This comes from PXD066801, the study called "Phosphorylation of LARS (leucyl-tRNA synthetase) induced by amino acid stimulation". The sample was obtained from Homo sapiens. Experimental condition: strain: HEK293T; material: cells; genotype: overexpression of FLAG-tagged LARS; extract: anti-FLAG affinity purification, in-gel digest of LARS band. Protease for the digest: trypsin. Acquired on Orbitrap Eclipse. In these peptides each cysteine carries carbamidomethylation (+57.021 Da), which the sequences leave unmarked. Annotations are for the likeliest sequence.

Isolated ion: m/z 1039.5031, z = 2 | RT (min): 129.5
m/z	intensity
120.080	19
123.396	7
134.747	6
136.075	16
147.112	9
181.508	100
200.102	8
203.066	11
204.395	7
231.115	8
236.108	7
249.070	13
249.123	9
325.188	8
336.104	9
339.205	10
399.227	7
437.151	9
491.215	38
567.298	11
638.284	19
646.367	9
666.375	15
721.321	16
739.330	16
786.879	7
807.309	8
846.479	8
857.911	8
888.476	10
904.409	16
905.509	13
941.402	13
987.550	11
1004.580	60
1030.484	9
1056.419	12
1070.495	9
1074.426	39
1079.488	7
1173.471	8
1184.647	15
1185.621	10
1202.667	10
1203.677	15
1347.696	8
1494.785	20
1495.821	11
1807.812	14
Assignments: y2+ +DD (249.070), y3+ +S (336.104), y4+ +T (437.151), y9+ (1074.426), b4+ (339.205), b9+ (905.509), b10+ +V (1004.580), b12+ +PT (1202.667), b14+ +YE (1494.785), y9-H2O+ (1056.419), b9-NH3+ (888.476), b10-NH3+ (987.550), precursor-H2O++ (1030.484), internal SD (203.066), internal FT (249.123), internal PLN (325.188), internal PTYE (491.215), internal PTYEF (638.284), internal PTYEFT (739.330), immonium F (120.080), immonium Y (136.075)
Ranking:
  LGPAPLNLEVPTYEFTSDD (confidence 90%)
Calculated mass: 2076.9892 Da | Precursor error: +1.2 ppm | Explained intensity: 49% | Bond coverage: 8 of 18 | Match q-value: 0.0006 | Precursor neutral mass: 2076.992 Da | Order taken from the database: L1-A4, P5-E9, P11-T12, Y13-E14